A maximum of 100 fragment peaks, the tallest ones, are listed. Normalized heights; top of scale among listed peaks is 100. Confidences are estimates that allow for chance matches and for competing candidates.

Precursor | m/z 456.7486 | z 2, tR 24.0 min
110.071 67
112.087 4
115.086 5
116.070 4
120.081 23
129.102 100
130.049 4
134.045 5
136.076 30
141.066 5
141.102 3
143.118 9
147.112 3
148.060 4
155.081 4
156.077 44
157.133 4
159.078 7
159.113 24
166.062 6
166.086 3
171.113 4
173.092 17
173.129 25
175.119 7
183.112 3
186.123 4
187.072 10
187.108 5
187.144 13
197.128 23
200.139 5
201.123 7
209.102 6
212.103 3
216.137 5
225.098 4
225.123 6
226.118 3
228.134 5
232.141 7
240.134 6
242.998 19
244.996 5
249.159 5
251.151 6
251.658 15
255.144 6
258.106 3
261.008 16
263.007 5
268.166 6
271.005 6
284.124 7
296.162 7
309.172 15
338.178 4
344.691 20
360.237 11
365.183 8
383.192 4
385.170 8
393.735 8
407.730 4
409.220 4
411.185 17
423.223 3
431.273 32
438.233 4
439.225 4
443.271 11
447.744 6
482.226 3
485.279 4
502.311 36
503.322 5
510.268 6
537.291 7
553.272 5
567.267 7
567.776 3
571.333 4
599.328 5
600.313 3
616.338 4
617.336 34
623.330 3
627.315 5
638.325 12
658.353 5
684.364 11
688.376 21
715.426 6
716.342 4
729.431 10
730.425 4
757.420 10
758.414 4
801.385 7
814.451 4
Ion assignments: y2 at 232.141, y3 at 360.237, y4 at 431.273, y4++ at 216.137, y5 at 502.311, y5++ at 251.658, y6 at 617.336, y6++ at 309.172, y7 at 688.376, y7++ at 344.691, b2 at 225.123, b3 at 296.162, b4 at 411.185, b5 at 482.226, y5-NH3 at 485.279, y6-H2O at 599.328, y6-NH3 at 600.313, a2 at 197.128, a3 at 268.166, a4 at 383.192, p-H2O++ at 447.744, int ADA at 258.106, immonium R-NH3 at 112.087
Top candidate: (pyro)-QLADAAKRG
Confidence in the match: 99%
Formula: C38H65N13O13
Calculated mass: 911.4825 Da
Error: +0.2 ppm
Intensity explained: 28%
Observed mass: 911.483 Da

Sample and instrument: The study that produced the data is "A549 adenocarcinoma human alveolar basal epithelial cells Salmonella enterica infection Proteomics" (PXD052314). The study covers Escherichia coli and Homo sapiens. Sample details: strain: A549; material: cells. Take into account that no protease digestion was applied to these peptides. Fragmentation was carried out by HCD, with Orbitrap Exploris 480 as the instrument.